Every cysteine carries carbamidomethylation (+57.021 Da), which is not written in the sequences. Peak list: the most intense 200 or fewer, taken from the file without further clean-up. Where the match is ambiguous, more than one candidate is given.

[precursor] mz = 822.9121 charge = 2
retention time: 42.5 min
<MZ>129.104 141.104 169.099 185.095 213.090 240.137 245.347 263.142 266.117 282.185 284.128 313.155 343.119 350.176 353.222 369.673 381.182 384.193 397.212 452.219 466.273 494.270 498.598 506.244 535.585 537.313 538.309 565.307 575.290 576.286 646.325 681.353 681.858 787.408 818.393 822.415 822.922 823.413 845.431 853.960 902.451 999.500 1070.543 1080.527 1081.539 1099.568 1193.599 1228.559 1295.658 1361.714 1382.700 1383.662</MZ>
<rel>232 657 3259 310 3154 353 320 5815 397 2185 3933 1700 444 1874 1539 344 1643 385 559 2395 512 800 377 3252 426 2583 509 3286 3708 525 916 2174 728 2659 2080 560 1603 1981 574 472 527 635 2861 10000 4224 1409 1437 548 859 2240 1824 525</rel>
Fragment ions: 263.14 [y2] | 350.18 [y3] | 575.29 [y5] | 646.33 [y6] | 1080.53 [y10] | 1193.60 [y11] | 1361.71 [y13] | 681.35 [y13++] | 787.41 [y15++] | 169.10 [b2] | 284.13 [b3] | 381.18 [b4] | 452.22 [b5] | 565.31 [b6] | 999.50 [b10] | 1070.54 [b11] | 1295.66 [b13] | 1382.70 [b14] | 266.12 [b3-H2O] | 141.10 [a2] | 537.31 [a6] | 185.10 [internal-SP] | 213.09 [internal-PD] | 282.19 [internal-PAL] | 313.16 [internal-PQS] | 384.19 [internal-APQS] | 397.21 [internal-DPAL] | 494.27 [internal-PDPAL] | 506.24 [internal-PEAHA] | 681.86 [y13++ M+1] | 1081.54 [y10 M+1]
Top candidate: APDPALPEAHAPQSPF
Chance of being right: 99%
Molecular formula: C75H109N19O23; Monoisotopic mass: 1643.7944 Da; Precursor mass error: +9.3 ppm; Intensity explained: 82%; Bond coverage: 10 of 15; Species: Homo sapiens; Stretches of unproven order: P7-H10, P12-Q13, P15-F16

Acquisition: Species of origin: Homo sapiens. The method of fragmentation was HCD.